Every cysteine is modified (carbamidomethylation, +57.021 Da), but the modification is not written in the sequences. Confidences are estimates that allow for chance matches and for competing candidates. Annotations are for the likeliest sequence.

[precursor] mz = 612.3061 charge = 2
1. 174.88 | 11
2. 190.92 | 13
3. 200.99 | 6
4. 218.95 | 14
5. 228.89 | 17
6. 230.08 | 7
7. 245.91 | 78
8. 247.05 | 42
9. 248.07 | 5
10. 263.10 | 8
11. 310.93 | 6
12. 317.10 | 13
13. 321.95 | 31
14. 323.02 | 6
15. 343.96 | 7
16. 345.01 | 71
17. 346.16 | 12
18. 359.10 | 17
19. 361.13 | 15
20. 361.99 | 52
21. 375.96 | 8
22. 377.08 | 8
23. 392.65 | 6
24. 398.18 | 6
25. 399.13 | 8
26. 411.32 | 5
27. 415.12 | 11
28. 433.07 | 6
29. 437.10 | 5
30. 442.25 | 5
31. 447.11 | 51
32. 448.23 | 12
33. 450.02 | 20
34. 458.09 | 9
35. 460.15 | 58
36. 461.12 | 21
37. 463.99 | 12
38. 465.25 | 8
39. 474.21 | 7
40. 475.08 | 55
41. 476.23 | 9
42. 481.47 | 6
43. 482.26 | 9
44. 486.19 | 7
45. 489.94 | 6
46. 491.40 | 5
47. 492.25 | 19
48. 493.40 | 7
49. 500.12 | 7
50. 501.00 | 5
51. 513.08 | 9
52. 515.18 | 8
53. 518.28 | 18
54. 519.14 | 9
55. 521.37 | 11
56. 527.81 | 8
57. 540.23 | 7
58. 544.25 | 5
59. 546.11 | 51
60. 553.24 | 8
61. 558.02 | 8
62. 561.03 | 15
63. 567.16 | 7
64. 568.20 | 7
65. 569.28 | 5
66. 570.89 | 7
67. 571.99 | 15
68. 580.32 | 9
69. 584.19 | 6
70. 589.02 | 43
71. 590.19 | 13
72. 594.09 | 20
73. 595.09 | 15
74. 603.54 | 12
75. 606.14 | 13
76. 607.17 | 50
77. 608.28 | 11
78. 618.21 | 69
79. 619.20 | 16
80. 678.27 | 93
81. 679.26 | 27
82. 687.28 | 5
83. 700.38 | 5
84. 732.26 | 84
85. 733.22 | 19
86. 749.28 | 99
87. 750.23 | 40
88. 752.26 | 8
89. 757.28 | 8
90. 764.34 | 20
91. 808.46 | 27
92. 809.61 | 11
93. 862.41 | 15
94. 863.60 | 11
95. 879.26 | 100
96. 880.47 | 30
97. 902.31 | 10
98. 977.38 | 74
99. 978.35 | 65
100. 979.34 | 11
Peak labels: 174.88: y1 +R, 321.95: y2 +F, 450.02: y3 +Q, 618.21: y5 +PA, 732.26: y6 +N, 879.26: y7 +F, 978.35: y8 +V, 245.91: b2 +MN, 345.01: b3 +V, 606.14: b5 +FN, 902.31: b8 +PAQ, 433.07: y3-NH3, 228.89: b2-NH3, 474.21: b4-H2O, 475.08: b4-NH3, 757.28: b7-NH3, 317.10: a3, 463.99: a4, 476.23: b4-NH3 13C, 619.20: y5 13C, 733.22: y6 13C, 979.34: y8 13C
Peptide matches:
1. MNVFNPAQFR 99%
Chemical formula: C55H82N16O14S
Precursor error: +4.8 ppm
Share of listed intensity explained: 35%
Bonds covered: 7 of 9
Species: Escherichia coli
Measured neutral mass: 1222.598 Da
Residues the ladder does not order: M1-N2, P6-A7

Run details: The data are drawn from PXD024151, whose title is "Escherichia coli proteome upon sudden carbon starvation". Taxonomy: Escherichia coli. Experimental condition: material: cells. Enzyme used for proteolysis: trypsin. Acquisition details: instrument LTQ Orbitrap Elite, fragmentation CID. Fragment masses are of low resolution, good to about 0.5 m/z.